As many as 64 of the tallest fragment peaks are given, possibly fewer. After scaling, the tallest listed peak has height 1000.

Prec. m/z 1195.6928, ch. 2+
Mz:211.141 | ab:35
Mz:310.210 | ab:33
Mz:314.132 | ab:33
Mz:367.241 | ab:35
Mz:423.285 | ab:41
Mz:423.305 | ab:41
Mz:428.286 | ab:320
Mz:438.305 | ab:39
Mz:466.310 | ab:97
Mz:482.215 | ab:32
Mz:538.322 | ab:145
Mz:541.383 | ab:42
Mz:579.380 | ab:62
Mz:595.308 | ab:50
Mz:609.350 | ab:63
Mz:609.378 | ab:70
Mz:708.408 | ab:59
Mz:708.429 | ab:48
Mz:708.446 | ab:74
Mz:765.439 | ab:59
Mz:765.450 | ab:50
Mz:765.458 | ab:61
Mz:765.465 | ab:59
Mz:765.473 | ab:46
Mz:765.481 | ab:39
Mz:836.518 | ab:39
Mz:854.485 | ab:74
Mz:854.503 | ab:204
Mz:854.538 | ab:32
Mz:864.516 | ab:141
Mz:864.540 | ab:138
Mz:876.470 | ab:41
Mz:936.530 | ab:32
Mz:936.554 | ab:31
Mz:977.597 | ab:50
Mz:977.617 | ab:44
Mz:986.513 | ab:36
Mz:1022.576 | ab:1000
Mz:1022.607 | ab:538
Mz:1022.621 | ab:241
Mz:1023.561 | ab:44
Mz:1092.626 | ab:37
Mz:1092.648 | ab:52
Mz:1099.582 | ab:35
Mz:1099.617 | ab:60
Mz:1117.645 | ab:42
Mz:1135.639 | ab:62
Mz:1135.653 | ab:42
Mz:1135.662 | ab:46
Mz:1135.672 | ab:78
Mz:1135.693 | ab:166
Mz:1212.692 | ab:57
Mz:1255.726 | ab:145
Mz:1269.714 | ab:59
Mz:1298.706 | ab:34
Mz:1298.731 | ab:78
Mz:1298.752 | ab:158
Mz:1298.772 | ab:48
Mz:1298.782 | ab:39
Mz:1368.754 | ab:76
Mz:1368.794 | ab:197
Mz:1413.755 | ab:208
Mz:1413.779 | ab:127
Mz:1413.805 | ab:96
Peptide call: GVPLVLDAVIDYLPAPTDIPAIK, probability 0.99
Modifications: none
Formula: C113H184N24O32
Cleavages seen: 12 of 22
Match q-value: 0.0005
Neutral mass: 2389.371 Da
Residues whose order the peaks leave open: G1-V2, P3-L4, D7-A8, P14-A15, P16-I19, P20-K23
Assignments: 310.210 [int. VPL], 314.132 [int. PTD], 367.241 [b4], 428.286 [y4], 438.305 [a5], 466.310 [b5], 538.322 [int. PLVLD], 579.380 [b6], 595.308 [int. PAPTDI], 765.450 [b8], 836.518 [a9], 854.503 [y8], 864.516 [b9], 977.597 [b10], 1022.576 [y10], 1092.626 [b11], 1117.645 [y21²⁺], 1135.672 [y11], 1298.731 [y12], 1368.794 [b13], 1413.755 [y13]

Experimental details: The proteins were cleaved with trypsin. The peptides were measured on Q Exactive HF.